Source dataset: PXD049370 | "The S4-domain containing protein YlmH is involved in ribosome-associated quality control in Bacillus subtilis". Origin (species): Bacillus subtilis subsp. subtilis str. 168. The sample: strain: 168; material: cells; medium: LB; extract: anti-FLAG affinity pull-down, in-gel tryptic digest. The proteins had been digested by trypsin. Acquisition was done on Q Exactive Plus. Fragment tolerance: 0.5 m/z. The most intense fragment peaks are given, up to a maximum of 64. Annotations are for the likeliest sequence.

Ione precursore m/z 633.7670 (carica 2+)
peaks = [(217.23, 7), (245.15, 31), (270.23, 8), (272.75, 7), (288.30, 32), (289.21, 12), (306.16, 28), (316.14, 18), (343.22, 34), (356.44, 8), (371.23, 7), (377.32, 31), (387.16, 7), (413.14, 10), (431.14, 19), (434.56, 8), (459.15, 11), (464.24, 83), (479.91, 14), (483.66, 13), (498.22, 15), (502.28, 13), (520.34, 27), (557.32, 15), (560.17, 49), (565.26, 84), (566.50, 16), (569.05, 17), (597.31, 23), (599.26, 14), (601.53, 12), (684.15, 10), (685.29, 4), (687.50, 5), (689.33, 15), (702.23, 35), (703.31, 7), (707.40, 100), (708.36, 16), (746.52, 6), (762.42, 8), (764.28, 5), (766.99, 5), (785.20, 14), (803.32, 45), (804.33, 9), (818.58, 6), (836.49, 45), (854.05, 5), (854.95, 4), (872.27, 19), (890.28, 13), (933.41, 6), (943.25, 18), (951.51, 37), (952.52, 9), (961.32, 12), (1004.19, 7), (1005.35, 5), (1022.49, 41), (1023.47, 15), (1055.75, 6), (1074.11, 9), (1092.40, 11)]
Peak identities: 306.16 y_2+, 377.32 y_3+, 464.24 y_4+, 565.26 y_5+, 707.40 y_7+, 836.49 y_8+, 951.51 y_9+, 1022.49 y_10+, 245.15 b_2+, 316.14 b_3+, 431.14 b_4+, 560.17 b_5+, 702.23 b_7+, 803.32 b_8+, 890.28 b_9+, 961.32 b_10+, 1092.40 b_11+, 689.33 y_7-H2O+, 413.14 b_4-H2O+, 872.27 b_9-H2O+, 217.23 a_2+, 288.30 a_3+ or y_2-H2O+, 703.31 b_7+ 13C, 708.36 y_7+ 13C, 804.33 b_8+ 13C, 952.52 y_9+ 13C, 1023.47 y_10+ 13C
Proposed sequence: DEADEAATSAMR - 0.99
Modified residues: none; Elemental formula: C48H79N15O23S; Matched intensity: 67%; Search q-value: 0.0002; Protein: Fructose-1,6-bisphosphatase class 2 (glpX, Q03224); Species: Bacillus subtilis; Residues the ladder does not order: D1-E2